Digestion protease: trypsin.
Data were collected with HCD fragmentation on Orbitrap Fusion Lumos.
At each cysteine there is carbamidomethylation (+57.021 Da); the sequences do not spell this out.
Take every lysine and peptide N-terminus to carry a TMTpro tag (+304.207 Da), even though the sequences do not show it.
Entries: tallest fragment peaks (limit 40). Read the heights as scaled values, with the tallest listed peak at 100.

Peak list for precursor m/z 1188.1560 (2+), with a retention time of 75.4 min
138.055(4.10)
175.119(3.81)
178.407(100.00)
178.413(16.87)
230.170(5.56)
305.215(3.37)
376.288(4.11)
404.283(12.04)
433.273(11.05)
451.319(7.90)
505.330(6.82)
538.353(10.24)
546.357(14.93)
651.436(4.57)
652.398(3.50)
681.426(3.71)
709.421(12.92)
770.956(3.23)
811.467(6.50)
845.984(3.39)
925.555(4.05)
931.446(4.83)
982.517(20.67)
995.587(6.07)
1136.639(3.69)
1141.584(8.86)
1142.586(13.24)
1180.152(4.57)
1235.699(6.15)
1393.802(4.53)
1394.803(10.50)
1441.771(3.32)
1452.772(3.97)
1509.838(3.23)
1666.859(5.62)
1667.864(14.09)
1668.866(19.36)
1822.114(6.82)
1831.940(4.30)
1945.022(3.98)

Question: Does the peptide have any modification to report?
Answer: No modifications to list.

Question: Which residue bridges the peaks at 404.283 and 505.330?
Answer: The residue matching the gap of 101.047 is threonine (T), residue mass 101.048.

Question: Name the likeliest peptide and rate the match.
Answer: VTFSQDPTTVALCISK
Chance of being right: 99%

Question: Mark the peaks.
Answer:
| m/z | ion |
|---|---|
| 982.517 | b6+ |
| 404.283 | b1+ |
| 538.353 | y2+ |
| 451.319 | y1+ |
| 505.330 | b2+ |
| 811.467 | y4+ |
| 995.587 | y6+ |
| 651.436 | y3+ |
| 1393.802 | y10+ |
| 376.288 | a1+ |
| 652.398 | b3+ |
| 305.215 | cleaved tag |

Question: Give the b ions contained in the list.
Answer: b1, b2, b3 and b6.

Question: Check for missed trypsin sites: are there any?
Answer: Zero missed sites.

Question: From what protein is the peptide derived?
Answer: Nectin-2 (NECTIN2, Q92692), residues 171 to 186.